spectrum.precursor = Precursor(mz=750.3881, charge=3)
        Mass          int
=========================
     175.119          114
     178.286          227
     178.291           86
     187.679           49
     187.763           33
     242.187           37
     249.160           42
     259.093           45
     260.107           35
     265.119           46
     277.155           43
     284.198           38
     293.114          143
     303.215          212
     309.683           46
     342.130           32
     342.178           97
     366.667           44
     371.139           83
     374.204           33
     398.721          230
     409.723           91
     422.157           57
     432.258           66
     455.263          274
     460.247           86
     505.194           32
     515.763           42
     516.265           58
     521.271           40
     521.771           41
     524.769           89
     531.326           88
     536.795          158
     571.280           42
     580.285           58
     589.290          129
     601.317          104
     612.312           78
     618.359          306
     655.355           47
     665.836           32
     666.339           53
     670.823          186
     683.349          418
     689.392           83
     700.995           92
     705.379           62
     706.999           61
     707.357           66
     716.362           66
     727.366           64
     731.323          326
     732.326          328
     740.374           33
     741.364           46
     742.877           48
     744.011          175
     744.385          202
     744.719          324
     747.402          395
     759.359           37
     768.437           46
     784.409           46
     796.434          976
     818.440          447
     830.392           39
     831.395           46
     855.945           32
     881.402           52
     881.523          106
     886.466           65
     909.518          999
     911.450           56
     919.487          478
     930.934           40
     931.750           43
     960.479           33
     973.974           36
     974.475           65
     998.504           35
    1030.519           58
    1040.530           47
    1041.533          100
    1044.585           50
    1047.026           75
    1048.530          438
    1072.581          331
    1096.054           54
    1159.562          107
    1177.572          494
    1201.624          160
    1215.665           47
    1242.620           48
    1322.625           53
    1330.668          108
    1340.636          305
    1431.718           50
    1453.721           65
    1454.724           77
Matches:
1) RPASEAALLYEETAESVEKR (99%)
Matched intensity: 78%
Backbone bonds with an ion: 16 of 19
Neutral mass: 2248.142 Da
Peak assignments:
175.119 → y1
303.215 → y2
432.258 → y3
531.326 → y4
618.359 → y5
309.683 → y5(2+)
747.402 → y6
374.204 → y6(2+)
818.440 → y7
409.723 → y7(2+)
919.487 → y8
460.247 → y8(2+)
1048.530 → y9
524.769 → y9(2+)
1177.572 → y10
589.290 → y10(2+)
1340.636 → y11
670.823 → y11(2+)
1453.721 → y12
727.366 → y12(2+)
998.504 → y18(2+)
1047.026 → y19(2+)
612.312 → b6
683.349 → b7
342.178 → b7(2+)
796.434 → b8
398.721 → b8(2+)
909.518 → b9
455.263 → b9(2+)
1072.581 → b10
536.795 → b10(2+)
1201.624 → b11
601.317 → b11(2+)
1330.668 → b12
665.836 → b12(2+)
1431.718 → b13
716.362 → b13(2+)
973.974 → b18(2+)
1030.519 → y9-H2O
515.763 → y9-H2O(2+)
1159.562 → y10-H2O
580.285 → y10-H2O(2+)
1322.625 → y11-H2O
707.357 → b13-H2O(2+)
742.877 → b14-H2O(2+)
655.355 → a7
768.437 → a8
881.523 → a9
1044.585 → a10
744.385 → precursor-H2O(3+)
744.719 → precursor-NH3(3+)
249.160 → int(LY-CO)
259.093 → int(EE)
265.119 → int(YE-CO)
277.155 → int(LY)
293.114 → int(YE)
422.157 → int(YEE)
974.475 → b18(2+) M+1
1454.724 → y12 M+1

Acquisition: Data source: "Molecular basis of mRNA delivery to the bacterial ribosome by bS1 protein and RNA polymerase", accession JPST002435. Sample organism: Escherichia coli. Conditions of this sample: fraction: peptide SEC fraction 9. Digestion was done with trypsin. Instrument used: Orbitrap Fusion Lumos. Fragmentation used: HCD.